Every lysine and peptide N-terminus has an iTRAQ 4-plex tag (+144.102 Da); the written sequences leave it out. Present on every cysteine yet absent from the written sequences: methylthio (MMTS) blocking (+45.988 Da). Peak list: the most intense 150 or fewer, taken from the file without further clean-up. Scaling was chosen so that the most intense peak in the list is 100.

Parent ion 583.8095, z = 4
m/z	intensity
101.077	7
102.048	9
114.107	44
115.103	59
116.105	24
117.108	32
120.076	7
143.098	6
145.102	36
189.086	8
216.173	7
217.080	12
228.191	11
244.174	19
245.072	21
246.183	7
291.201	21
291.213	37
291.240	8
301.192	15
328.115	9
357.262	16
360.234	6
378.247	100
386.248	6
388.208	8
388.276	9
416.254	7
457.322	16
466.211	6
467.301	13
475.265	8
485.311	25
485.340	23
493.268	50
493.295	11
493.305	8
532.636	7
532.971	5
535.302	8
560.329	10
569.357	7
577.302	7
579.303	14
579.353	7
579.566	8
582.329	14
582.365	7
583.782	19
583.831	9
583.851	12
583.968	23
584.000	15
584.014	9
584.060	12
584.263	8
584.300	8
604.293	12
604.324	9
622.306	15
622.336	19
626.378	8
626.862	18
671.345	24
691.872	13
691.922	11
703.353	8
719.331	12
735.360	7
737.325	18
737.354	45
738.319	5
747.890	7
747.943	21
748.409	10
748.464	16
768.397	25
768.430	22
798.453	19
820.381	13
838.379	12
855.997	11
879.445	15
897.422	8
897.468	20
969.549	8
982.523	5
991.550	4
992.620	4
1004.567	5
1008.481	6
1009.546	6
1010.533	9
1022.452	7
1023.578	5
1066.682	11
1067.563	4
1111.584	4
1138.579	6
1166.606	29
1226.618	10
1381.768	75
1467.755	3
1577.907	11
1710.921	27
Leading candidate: VIQPPKDADELTDEDSK
Confidence: 0.99
Next best: none
PTMs: only the fixed ones; Calculated mass: 2331.2171 Da; Intensity explained: 50%; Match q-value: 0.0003; Precursor neutral mass: 2331.209 Da
Matched peaks:
tag reporter: 114.107
tag reporter: 115.103
tag reporter: 116.105
tag reporter: 117.108
TD-CO internal: 189.086
TD internal: 217.080
b1: 244.174
y1: 291.213
b2: 357.262
y2-H2O: 360.234
y2: 378.247
a3: 457.322
b3-H2O: 467.301
y3-H2O: 475.265
b3: 485.311
y3: 493.268
b8^2+: 569.357
precursor-H2O^4+: 579.303
precursor-NH3^4+: 579.566
y4: 622.306
b9^2+: 626.862
PKDAD internal: 671.345
y5-H2O: 719.331
y5: 737.354
PPKDAD internal: 768.397
b12^2+: 798.453
y6-H2O: 820.381
y6: 838.379
b10: 1381.768
b12-H2O: 1577.907
b13: 1710.921

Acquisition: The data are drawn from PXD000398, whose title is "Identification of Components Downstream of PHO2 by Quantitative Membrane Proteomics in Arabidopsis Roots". The sample is from Arabidopsis thaliana. Experimental condition: material: root; fraction: SCX fraction 48. The protease used was trypsin. Recorded on TripleTOF 5600.